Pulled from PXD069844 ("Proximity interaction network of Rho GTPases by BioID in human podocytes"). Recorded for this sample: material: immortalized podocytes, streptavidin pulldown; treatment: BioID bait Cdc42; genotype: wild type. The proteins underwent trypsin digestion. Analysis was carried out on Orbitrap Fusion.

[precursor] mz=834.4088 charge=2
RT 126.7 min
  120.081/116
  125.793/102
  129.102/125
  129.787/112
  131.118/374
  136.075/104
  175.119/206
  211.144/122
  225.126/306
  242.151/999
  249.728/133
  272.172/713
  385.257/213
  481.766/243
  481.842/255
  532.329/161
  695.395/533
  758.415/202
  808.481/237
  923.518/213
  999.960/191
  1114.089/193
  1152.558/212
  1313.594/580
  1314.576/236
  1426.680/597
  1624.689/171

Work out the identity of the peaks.
175.12 (y1) | 272.17 (y2) | 385.26 (y3) | 532.33 (y4) | 695.40 (y5) | 808.48 (y6) | 923.52 (y7) | 1152.56 (y9) | 1313.59 (y10) | 1426.68 (y11) | 242.15 (b2) | 225.13 (b2-NH3) | 211.14 (int. IP) | 120.08 (imm F) | 136.08 (imm Y)

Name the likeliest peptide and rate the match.
IQLC[Carboxymethyl]DNDIYFIPR (confidence 0.99)

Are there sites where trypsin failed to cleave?
None present.

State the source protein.
Lysine-specific demethylase 9 (RSBN1, Q5VWQ0), residues 668 to 680.

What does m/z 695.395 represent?
For m/z 695.395, the assignment is y5: the last 5 residues (YFIPR), charge 1+.

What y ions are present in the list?
y1, y2, y3, y4, y5, y6, y7, y9, y10 and y11.